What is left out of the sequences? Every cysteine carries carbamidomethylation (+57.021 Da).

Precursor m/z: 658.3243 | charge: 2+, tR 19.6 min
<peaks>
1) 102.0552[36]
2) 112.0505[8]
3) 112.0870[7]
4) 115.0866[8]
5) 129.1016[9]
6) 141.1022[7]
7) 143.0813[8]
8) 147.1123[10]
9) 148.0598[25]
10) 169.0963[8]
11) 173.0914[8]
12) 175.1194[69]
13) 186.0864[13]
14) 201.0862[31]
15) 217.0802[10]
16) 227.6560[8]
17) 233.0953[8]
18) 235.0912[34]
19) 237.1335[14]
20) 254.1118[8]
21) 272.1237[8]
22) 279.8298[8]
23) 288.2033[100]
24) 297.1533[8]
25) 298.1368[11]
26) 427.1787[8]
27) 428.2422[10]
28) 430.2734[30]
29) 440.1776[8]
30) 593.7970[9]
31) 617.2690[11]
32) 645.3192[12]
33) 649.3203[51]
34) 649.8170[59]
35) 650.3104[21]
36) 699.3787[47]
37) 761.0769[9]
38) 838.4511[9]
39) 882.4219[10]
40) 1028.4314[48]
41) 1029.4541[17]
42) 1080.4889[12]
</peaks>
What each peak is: y2 (288.2033), y1 (175.1194), parent-NH3++ (649.8170), parent-H2O++ (649.3203), b10 (1028.4314), y7 (699.3787), a1 (102.0552), int. AE (201.0862), int. GAG (186.0864), b5 (617.2690), y8++ (428.2422), y11++ (593.7970), y8-NH3 (838.4511), a2 (233.0953), int. AE-CO (173.0914), imm. R-NH3 (112.0870)
Match: EMAERPGAGELR
Confidence: highly likely, 90%
Competing matches: nothing close
Molecular formula: C53H90N18O19S
Calculated mass: 1314.6350 Da
Intensity explained: 62%
Bond coverage: 5 of 11
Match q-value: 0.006
Protein match: Single-stranded-DNA-specific exonuclease RecJ (Pden_1877, A1B378)
Observed mass: 1314.634 Da
Residues the ladder does not order: M2-E4, P6-E10

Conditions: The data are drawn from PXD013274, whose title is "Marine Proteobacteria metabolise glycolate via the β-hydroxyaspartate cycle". The sample was obtained from Paracoccus denitrificans PD1222. Sample details: strain: PD1222; material: cells; time: mid-exponential phase; extract: SDS lysate, tryptic peptides (SP3). The proteins were cleaved with trypsin. Mass spectrometer: Q Exactive.